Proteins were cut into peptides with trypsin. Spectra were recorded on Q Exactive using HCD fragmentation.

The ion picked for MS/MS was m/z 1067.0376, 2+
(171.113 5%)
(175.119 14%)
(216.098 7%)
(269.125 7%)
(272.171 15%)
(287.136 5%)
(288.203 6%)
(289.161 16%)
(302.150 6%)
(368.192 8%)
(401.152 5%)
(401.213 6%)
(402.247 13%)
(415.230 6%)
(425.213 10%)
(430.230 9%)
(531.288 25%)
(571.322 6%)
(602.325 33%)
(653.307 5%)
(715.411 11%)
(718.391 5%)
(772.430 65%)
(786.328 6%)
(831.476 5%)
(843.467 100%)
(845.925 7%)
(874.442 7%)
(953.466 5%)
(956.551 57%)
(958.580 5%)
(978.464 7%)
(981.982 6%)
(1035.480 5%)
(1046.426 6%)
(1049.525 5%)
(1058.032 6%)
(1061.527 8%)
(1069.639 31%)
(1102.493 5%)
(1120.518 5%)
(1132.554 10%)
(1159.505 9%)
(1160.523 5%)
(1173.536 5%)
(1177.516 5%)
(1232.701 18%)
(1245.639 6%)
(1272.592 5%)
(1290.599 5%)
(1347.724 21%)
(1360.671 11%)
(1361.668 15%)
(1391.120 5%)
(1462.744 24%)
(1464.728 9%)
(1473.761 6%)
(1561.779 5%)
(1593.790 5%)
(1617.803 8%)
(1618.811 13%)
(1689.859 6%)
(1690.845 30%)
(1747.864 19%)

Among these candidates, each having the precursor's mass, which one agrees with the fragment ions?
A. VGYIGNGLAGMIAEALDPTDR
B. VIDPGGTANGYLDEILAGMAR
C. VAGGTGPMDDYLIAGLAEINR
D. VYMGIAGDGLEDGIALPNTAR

(C)

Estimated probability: 0.99
Fragment assignments:
175.119: y1
289.161: y2
402.247: y3
531.288: y4
602.325: y5
715.411: y6
772.430: y7
843.467: y8
956.551: y9
1069.639: y10
1232.701: y11
1347.724: y12
1462.744: y13
1593.790: y14
1690.845: y15
845.925: y15^2
1747.864: y16
874.442: y16^2
953.466: y18^2
981.982: y19^2
171.113: b2
1177.516: b12
1290.599: b13
368.192: b5-H2O
425.213: b6-H2O
653.307: b8-H2O
1046.426: b11-H2O
1159.505: b12-H2O
1272.592: b13-H2O
1058.032: prec-H2O^2
216.098: int GGT
287.136: int AGGT